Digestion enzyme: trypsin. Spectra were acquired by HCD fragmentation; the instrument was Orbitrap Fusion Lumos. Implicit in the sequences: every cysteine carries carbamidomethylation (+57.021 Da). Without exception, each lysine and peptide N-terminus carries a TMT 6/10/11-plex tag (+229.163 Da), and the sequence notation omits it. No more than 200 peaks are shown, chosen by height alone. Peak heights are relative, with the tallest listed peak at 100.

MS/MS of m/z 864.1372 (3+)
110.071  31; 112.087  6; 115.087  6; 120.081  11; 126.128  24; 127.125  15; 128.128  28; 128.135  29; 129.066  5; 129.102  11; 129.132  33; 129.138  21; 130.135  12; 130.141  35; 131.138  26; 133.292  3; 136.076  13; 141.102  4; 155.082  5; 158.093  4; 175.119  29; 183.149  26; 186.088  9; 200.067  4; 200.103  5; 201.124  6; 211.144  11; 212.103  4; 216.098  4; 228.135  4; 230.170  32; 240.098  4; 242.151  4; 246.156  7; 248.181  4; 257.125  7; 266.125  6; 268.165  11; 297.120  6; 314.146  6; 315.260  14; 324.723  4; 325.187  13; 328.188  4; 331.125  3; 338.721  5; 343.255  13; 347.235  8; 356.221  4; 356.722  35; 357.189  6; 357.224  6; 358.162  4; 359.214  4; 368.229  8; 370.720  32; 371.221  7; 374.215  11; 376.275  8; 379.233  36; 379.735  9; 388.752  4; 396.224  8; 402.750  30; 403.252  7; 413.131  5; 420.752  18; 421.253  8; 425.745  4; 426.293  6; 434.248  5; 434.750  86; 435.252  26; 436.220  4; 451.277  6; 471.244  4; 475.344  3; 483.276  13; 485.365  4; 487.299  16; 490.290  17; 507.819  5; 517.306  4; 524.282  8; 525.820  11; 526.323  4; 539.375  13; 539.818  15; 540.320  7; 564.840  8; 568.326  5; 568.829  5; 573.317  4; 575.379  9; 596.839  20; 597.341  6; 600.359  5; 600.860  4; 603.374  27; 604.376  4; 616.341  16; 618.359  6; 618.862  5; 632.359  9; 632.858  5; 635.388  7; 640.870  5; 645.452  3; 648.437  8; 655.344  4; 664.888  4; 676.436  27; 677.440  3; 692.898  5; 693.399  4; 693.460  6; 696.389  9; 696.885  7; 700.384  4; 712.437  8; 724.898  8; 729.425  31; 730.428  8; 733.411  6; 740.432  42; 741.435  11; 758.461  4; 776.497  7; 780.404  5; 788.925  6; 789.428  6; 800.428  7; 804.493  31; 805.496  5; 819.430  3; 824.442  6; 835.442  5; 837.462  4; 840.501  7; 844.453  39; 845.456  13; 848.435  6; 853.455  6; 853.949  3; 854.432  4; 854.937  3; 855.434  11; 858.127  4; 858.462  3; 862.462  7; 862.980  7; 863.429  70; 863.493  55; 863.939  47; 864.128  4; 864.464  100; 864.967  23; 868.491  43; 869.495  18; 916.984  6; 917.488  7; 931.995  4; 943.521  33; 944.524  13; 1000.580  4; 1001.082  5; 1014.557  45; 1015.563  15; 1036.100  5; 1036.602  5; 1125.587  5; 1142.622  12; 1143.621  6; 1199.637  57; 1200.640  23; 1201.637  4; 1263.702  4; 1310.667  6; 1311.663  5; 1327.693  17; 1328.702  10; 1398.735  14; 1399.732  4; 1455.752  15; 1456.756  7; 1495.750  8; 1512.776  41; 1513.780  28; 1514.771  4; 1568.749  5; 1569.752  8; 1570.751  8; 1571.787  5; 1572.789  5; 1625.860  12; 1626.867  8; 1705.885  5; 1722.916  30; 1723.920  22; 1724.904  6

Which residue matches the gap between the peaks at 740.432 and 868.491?
Observed difference: 128.059. Matching residue: glutamine (Q). Residue mass: 128.059.

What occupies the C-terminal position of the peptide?
It is arginine (R).

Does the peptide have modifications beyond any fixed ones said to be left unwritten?
Yes, it is modified: oxidation on M2.

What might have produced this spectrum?
IM(ox)IHQPLGGAQGQAVDIEIQAR (almost certain, 99%)

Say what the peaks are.
- 175.119: y1
- 246.156: y2
- 374.215: y3
- 487.299: y4
- 616.341: y5
- 729.425: y6
- 844.453: y7
- 943.521: y8
- 1014.557: y9
- 1142.622: y10
- 1199.637: y11
- 1327.693: y12
- 1398.735: y13
- 1455.752: y14
- 1512.776: y15
- 1625.860: y16
- 1722.916: y17
- 343.255: b1
- 490.290: b2
- 603.374: b3
- 740.432: b4
- 370.720: b4^2
- 868.491: b5
- 434.750: b5^2
- 483.276: b6^2
- 539.818: b7^2
- 568.326: b8^2
- 596.839: b9^2
- 1263.702: b10
- 632.359: b10^2
- 696.389: b11^2
- 724.898: b12^2
- 788.925: b13^2
- 824.442: b14^2
- 158.093: y1-17
- 357.189: y3-17
- 1125.587: y10-17
- 1310.667: y12-17
- 655.344: y12-18^2
- 1495.750: y15-17
- 1705.885: y17-17
- 853.455: y17-17^2
- 916.984: y18-18^2
- 426.293: b2-64
- 539.375: b3-64
- 676.436: b4-64
- 804.493: b5-64
- 425.745: b5-18^2
- 315.260: a1
- 575.379: a3
- 712.437: a4
- 840.501: a5
- 858.127: precursor-18^3
- 864.128: precursor^3
- 129.066: internal GA
- 183.149: internal PL-28
- 186.088: internal QG
- 200.103: internal AQ
- 211.144: internal PL
- 228.135: internal LGG
- 242.151: internal IQ
- 257.125: internal GAQ
- 266.125: internal HQ
- 268.165: internal PLG
- 314.146: internal QGQ
- 325.187: internal PLGG
- 328.188: internal VDI
- 356.221: internal IEI
- 358.162: internal DIE
- 396.224: internal QPLG
- 471.244: internal DIEI
- 524.282: internal PLGGAQ
- 110.071: Imm-H
- 112.087: Imm-R-17
- 230.170: whole tag
- 126.128: tag reporter
- 127.125: tag reporter
- 128.128: tag reporter
- 128.135: tag reporter
- 129.132: tag reporter
- 129.138: tag reporter
- 130.135: tag reporter
- 130.141: tag reporter
- 131.138: tag reporter
- 371.221: b4^2 isotope
- 435.252: b5^2 isotope
- 540.320: b7^2 isotope
- 568.829: b8^2 isotope
- 597.341: b9^2 isotope
- 604.376: b3 isotope
- 632.858: b10^2 isotope
- 677.440: b4-64 isotope
- 696.885: b11^2 isotope
- 730.428: y6 isotope
- 741.435: b4 isotope
- 789.428: b13^2 isotope
- 805.496: b5-64 isotope
- 845.456: y7 isotope
- 853.949: y17-17^2 isotope
- 858.462: precursor-18^3 isotope
- 869.495: b5 isotope
- 917.488: y18-18^2 isotope
- 944.524: y8 isotope
- 1015.563: y9 isotope
- 1143.621: y10 isotope
- 1200.640: y11 isotope
- 1201.637: y11 2nd isotope
- 1311.663: y12-17 isotope
- 1328.702: y12 isotope
- 1399.732: y13 isotope
- 1456.756: y14 isotope
- 1513.780: y15 isotope
- 1514.771: y15 2nd isotope
- 1626.867: y16 isotope
- 1723.920: y17 isotope
- 1724.904: y17 2nd isotope

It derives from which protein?
ATP-dependent Clp protease proteolytic subunit 2 (clpP2, O34125), residues 154 to 175.